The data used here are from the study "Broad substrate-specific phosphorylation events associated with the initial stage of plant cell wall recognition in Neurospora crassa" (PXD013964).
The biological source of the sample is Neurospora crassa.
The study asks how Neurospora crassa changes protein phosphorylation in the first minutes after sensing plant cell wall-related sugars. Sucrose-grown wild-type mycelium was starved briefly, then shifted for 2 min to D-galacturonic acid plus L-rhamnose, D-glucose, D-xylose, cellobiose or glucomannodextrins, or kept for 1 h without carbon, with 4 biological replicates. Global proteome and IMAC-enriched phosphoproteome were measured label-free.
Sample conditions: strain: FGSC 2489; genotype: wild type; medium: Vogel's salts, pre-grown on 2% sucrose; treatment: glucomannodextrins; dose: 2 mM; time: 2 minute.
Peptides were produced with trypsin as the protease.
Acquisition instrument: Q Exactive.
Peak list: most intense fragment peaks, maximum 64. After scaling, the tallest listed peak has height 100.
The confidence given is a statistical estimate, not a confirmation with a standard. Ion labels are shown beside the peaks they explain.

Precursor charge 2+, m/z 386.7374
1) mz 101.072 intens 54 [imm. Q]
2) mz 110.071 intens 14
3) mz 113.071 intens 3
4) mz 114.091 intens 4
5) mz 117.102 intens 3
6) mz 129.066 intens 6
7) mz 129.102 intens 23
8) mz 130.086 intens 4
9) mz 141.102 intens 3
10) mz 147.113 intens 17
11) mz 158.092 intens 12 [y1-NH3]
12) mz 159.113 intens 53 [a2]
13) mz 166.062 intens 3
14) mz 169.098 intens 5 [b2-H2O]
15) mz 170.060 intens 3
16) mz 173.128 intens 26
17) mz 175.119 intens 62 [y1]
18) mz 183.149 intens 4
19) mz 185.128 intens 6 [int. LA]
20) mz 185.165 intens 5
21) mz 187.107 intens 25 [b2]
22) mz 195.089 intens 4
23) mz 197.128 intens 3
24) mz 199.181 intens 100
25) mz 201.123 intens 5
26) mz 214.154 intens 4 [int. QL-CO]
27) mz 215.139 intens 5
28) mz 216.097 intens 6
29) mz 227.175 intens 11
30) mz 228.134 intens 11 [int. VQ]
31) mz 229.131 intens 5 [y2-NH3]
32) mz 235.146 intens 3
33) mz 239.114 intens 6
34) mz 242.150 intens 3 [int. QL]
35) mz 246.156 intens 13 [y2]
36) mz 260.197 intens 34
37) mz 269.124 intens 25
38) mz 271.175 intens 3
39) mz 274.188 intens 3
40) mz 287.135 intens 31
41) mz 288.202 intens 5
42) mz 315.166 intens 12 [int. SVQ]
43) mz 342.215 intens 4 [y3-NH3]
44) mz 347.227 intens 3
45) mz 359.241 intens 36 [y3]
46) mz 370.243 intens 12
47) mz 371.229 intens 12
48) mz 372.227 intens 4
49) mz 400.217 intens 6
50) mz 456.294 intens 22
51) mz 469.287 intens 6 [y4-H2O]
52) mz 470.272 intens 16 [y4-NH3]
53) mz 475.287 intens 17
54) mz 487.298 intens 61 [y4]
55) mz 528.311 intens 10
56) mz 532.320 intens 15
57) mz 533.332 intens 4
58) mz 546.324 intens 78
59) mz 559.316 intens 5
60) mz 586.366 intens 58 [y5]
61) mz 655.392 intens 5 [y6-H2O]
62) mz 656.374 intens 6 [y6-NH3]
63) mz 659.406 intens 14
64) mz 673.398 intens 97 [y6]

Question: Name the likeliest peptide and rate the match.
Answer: VSVQLAR
Estimated confidence: very strong, 99%
Not ruled out: none close